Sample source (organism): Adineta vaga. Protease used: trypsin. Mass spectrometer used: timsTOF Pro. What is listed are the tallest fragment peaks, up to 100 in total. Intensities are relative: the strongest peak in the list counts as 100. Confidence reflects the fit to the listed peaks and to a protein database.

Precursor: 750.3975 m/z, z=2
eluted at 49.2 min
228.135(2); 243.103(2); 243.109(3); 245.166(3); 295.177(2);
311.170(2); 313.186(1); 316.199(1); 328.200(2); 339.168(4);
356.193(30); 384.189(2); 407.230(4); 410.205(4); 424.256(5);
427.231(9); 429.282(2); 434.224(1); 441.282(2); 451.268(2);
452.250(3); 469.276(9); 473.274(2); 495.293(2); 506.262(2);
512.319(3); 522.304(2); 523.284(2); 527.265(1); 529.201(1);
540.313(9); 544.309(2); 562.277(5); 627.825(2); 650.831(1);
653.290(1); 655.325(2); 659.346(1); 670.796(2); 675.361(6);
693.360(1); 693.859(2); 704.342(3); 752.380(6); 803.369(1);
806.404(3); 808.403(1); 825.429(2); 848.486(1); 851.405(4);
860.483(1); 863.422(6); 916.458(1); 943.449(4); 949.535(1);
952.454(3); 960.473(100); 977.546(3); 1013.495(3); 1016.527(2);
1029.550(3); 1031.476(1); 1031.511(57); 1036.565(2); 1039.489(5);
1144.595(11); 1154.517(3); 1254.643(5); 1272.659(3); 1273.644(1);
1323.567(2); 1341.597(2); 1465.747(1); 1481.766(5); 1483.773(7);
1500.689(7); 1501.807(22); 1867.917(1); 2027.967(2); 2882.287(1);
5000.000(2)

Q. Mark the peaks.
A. [(228.135, "b2+"), (243.109, "internal NQ"), (313.186, "internal QIA"), (328.200, "a3+"), (339.168, "b3-NH3+"), (356.193, "b3+"), (427.231, "internal NQIA"), (441.282, "a4+"), (451.268, "b4-H2O+"), (452.250, "b4-NH3+"), (469.276, "b4+"), (512.319, "a5+"), (522.304, "b5-H2O+"), (523.284, "b5-NH3+"), (527.265, "internal PGMIQ"), (540.313, "b5+"), (562.277, "y4+"), (655.325, "internal PGMIQQ"), (675.361, "y5+"), (693.859, "y12++"), (806.404, "y6+"), (808.403, "b8-NH3+"), (825.429, "b8+"), (863.422, "y7+"), (943.449, "y8-NH3+"), (960.473, "y8+"), (1031.511, "y9+"), (1144.595, "y10+"), (1272.659, "y11+")]

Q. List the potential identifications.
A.
1. INQIAPGMIQQMR (99%)

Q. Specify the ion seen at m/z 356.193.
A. For m/z 356.193, the assignment is b3+: the first 3 residues (INQ), charge 1+.